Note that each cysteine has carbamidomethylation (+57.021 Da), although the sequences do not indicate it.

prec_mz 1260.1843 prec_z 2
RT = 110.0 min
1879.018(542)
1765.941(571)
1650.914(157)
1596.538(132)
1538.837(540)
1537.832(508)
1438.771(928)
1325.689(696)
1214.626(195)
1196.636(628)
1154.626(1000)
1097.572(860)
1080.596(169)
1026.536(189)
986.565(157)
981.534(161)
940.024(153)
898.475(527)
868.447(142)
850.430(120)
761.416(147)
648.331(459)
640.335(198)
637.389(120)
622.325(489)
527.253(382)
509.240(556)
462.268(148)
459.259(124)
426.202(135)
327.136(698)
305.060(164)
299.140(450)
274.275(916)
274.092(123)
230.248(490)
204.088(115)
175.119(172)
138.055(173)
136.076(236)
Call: (ac)-VQGRETRLVLEVAQHLGESTVR
Estimated probability: 99%
PTMs: acetylation on the N-terminus
Chemical formula: C107H183N35O35
Precursor mass error: -3.0 ppm
Explained intensity: 41%
From protein: ATP synthase F(1) complex subunit beta, mitochondrial (ATP5F1B, P06576)
Protein's organism: Homo sapiens
Observed mass: 2518.354 Da
Order taken from the database: V1-R7, G17-E18, S19-V21
What each peak is:
175.119,y_1
462.268,y_4
648.331,y_6
761.416,y_7
898.475,y_8
1026.536,y_9
1097.572,y_10
1196.636,y_11
1325.689,y_12
1438.771,y_13
1537.832,y_14
1538.837,y_14 isotope
1650.914,y_15

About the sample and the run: The material is from Homo sapiens. The sample: material: bladder tissue; method: LC-MS/MS, Q Exactive HF. MS/MS fragmentation: HCD.